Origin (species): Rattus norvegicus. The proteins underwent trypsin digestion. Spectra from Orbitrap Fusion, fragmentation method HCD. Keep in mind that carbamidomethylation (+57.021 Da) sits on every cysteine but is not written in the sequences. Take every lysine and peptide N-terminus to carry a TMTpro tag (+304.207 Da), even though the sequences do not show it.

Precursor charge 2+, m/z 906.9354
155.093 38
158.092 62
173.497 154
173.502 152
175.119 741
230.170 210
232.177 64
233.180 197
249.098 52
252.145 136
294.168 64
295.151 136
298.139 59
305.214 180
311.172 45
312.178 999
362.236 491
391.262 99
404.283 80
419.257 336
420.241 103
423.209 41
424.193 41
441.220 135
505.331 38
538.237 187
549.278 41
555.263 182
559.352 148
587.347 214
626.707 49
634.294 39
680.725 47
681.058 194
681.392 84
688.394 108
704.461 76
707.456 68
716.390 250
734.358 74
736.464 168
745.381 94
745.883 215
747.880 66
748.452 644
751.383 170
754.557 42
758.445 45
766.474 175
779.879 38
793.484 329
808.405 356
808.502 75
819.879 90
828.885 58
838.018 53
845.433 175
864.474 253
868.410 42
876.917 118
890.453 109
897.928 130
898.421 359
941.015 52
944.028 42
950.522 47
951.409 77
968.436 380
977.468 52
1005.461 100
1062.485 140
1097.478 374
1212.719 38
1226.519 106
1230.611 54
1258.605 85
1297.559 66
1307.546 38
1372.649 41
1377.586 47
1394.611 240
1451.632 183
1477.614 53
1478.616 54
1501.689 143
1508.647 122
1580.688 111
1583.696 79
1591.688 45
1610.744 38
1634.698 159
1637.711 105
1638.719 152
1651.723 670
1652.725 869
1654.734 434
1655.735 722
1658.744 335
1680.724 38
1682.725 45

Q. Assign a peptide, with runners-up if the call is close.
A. GGPAEECGPVNEHR
Conf.: 0.99
Lower-ranked matches: -

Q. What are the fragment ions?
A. 158.092 [y1-NH3]; 175.119 [y1]; 294.168 [y2-H2O]; 295.151 [y2-NH3]; 298.139 [internal-PAE]; 305.214 [intact tag]; 311.172 [internal-PVN]; 312.178 [y2]; 362.236 [b1]; 391.262 [a2]; 419.257 [b2]; 423.209 [y3-H2O]; 424.193 [y3-NH3]; 441.220 [y3]; 538.237 [y4-NH3]; 555.263 [y4]; 559.352 [a4]; 587.347 [b4]; 688.394 [a5]; 716.390 [b5]; 734.358 [y6-NH3]; 751.383 [y6]; 808.405 [y7]; 819.879 [b13++]; 845.433 [b6]; 897.928 [precursor-H2O++]; 898.421 [precursor-NH3++]; 951.409 [y8-NH3]; 968.436 [y8]; 977.468 [a7]; 1005.461 [b7]; 1062.485 [b8]; 1097.478 [y9]; 1226.519 [y10]; 1230.611 [a10]; 1258.605 [b10]; 1297.559 [y11]; 1372.649 [b11]; 1377.586 [y12-NH3]; 1394.611 [y12]; 1451.632 [y13]; 1501.689 [b12]

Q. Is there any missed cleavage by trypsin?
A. Zero missed sites.

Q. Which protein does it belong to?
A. Metabotropic glutamate receptor 2 (Grm2, P31421), residues 44 to 57.